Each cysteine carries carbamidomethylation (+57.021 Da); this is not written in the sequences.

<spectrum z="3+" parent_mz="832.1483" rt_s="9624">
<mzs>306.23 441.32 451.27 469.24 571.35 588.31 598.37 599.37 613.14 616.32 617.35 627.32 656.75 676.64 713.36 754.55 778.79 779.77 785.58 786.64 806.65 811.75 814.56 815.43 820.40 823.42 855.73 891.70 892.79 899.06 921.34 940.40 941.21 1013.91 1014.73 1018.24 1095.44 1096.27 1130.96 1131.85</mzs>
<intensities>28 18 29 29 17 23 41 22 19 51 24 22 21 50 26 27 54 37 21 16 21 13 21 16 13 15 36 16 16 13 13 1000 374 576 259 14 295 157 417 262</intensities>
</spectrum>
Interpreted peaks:
- 785.58: y7+
- 778.79: y14++
- 940.40: y17++
- 1013.91: y18++
- 1095.44: y19++
- 1130.96: y20++
- 306.23: b3+
- 469.24: b4+
- 616.32: b5+
- 713.36: b6+
- 855.73: b15++
- 451.27: b4-H2O+
- 598.37: b5-H2O+
- 588.31: a5+
- 617.35: b5+ 13C
Top candidate: SFAYFPLLMLSAVIRPVTLTVR
Conf.: good, 90%
Calculated mass: 2493.4182 Da
Precursor error: +2.0 ppm
Observed mass: 2493.423 Da

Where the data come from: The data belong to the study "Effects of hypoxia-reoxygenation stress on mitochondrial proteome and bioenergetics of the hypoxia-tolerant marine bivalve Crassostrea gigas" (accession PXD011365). Source species: Magallana gigas. Recorded for this sample: material: gill mitochondria; extract: phosphoprotein-enriched mitochondrial proteins. The protease used was trypsin. The method of fragmentation was CID. Expect fragment mass errors of up to 0.5 m/z.